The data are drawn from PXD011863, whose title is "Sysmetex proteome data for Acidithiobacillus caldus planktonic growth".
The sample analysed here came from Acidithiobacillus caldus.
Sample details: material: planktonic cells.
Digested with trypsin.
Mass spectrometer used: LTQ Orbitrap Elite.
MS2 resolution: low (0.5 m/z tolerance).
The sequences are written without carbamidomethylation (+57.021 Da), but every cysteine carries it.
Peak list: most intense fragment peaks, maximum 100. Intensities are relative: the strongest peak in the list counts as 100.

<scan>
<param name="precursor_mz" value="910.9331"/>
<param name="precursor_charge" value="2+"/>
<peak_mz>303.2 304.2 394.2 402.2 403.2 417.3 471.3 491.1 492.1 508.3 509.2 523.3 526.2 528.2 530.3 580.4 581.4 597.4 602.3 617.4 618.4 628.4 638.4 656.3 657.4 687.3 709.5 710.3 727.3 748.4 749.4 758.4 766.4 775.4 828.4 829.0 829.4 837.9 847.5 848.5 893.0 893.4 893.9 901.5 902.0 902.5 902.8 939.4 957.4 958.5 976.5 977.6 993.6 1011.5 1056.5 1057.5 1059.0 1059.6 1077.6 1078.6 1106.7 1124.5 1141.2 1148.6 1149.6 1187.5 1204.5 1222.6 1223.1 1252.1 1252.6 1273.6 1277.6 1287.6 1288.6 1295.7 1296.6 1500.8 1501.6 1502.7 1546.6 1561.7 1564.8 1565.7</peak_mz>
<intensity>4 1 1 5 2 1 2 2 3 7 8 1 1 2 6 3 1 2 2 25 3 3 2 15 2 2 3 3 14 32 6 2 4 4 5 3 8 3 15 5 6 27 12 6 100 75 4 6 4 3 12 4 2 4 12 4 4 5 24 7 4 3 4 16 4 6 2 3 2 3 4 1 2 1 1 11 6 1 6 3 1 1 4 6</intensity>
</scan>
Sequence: QQGPDFATEVMSQVRGA, probability 0.99
Modifications: none | Elemental formula: C76H121N23O27S | Bonds covered: 11 of 16 | Protein match: Elongation factor Ts (tsf, A0A1E7YJL2) | Protein positions: 276-292 | Taxon: Acidithiobacillus caldus | Neutral mass: 1819.852 Da | Residues whose order the peaks leave open: G3-D5, R15-A17
Peak annotations: 303.2 is y(3), 402.2 is y(4), 530.3 is y(5), 617.4 is y(6), 748.4 is y(7), 847.5 is y(8), 976.5 is y(9), 1077.6 is y(10), 1148.6 is y(11), 1295.7 is y(12), 1564.8 is y(15), 526.2 is b(5), 1204.5 is b(11), 1059.6 is y(10)-H2O, 1277.6 is y(12)-H2O, 394.2 is b(4)-NH3, 508.3 is b(5)-H2O, 509.2 is b(5)-NH3, 656.3 is b(6)-NH3, 727.3 is b(7)-NH3, 828.4 is b(8)-NH3, 957.4 is b(9)-NH3, 1056.5 is b(10)-NH3, 1187.5 is b(11)-NH3, 1273.6 is b(12)-H2O, 1501.6 is b(14)-NH3, 902.0 is parent-H2O 2+, 403.2 is y(4) isotope, 618.4 is y(6) isotope, 657.4 is b(6)-NH3 isotope, 749.4 is y(7) isotope, 848.5 is y(8) isotope, 977.6 is y(9) isotope, 1057.5 is b(10)-NH3 isotope, 1078.6 is y(10) isotope, 1149.6 is y(11) isotope, 1296.6 is y(12) isotope, 1502.7 is b(14)-NH3 isotope